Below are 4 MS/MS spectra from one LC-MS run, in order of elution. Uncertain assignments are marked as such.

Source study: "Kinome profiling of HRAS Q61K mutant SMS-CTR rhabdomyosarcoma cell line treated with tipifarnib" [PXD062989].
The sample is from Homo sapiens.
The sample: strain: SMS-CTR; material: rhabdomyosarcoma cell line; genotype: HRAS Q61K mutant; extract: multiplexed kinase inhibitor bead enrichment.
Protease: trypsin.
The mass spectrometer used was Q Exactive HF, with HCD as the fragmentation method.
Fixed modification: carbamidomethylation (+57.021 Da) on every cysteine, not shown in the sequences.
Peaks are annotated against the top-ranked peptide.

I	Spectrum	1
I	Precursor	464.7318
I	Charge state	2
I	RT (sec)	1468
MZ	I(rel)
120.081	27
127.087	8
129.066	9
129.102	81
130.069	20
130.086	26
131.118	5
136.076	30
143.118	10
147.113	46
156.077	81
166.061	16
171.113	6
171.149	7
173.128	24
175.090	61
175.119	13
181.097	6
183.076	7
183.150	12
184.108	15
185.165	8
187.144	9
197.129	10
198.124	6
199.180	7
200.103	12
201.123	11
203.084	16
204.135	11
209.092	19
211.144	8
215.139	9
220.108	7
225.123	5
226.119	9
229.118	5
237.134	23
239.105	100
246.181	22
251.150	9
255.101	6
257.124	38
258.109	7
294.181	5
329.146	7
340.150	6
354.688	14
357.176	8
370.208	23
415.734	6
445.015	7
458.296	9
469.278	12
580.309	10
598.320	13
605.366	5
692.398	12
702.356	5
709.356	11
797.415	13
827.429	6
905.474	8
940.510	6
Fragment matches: {"y1": 156.077, "y2": 257.124, "y3": 370.208, "y4": 469.278, "y5": 598.320, "y7": 797.415, "b2": 203.084, "y5-H2O": 580.309, "y6-NH3": 709.356, "y6-H2O++": 354.688, "a2": 175.090, "int(AQE)": 329.146, "int(QEV)": 357.176}
Leading candidate: MAQEVLTH (99%)
Calculated mass: 927.4484 Da | Precursor error: +0.7 ppm | Explained intensity: 29% | Bonds covered: 7 of 7 | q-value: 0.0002 | Taxon: Homo sapiens | Neutral mass: 927.449 Da | Residues the ladder does not order: none

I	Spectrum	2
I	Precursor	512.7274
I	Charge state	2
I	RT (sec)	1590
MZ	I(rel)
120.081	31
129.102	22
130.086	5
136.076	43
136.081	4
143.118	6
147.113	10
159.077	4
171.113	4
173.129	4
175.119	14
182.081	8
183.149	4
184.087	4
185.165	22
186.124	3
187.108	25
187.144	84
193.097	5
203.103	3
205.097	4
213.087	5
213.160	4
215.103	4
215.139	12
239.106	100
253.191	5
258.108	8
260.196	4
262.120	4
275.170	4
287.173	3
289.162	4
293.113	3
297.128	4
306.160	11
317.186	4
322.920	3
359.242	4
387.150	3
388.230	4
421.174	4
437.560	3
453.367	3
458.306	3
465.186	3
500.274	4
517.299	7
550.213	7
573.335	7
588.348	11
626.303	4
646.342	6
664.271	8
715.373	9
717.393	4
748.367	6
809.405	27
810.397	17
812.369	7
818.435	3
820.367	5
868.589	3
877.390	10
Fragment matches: {"y1": 175.119, "y2": 306.160, "y5": 664.271, "y7": 820.367, "y8": 877.390, "b2": 205.097, "b3": 262.120, "immonium F": 120.081}
Leading candidate: FGGVQDDMR (75%)
Neutral mass: 1023.440 Da

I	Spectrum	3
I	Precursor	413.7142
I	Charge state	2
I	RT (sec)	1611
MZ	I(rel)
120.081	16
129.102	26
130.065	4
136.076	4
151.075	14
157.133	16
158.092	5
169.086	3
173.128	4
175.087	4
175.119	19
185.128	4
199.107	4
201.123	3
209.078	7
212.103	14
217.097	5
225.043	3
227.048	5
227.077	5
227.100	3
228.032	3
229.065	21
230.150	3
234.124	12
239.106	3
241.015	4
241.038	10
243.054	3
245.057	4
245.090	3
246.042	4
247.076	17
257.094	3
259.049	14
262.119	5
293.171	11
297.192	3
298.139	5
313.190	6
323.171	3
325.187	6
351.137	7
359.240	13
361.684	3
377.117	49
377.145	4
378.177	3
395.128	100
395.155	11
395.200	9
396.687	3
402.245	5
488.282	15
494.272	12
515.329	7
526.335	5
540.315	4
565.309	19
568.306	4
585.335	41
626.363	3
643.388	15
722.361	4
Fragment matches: {"y1": 175.119, "y3": 395.200, "y4": 494.272, "y5": 565.309, "b2": 262.119, "y1-NH3": 158.092, "y3-NH3": 378.177, "b2-NH3": 245.090, "a2": 234.124, "immonium F": 120.081, "immonium Y": 136.076}
Leading candidate: NFAVGYR (50%)
Neutral mass: 825.414 Da

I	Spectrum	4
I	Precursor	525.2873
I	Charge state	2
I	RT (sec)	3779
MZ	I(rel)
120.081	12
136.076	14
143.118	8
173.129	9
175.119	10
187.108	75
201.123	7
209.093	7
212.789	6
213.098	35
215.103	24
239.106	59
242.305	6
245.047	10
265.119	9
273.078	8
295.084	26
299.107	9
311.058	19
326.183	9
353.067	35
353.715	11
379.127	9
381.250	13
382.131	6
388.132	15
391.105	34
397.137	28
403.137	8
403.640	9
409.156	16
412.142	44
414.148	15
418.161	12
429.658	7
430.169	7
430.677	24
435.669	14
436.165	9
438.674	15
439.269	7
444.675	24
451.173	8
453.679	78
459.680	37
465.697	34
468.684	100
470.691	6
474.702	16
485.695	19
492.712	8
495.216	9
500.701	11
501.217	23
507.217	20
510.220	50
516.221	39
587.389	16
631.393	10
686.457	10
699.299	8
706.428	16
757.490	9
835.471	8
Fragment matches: {"y2": 213.098, "y3": 326.183, "y4": 439.269, "y7": 706.428, "y7++": 353.715, "y8": 835.471, "b2": 215.103, "a2": 187.108}
Leading candidate: DVEPGILLHG (65%)
Neutral mass: 1048.560 Da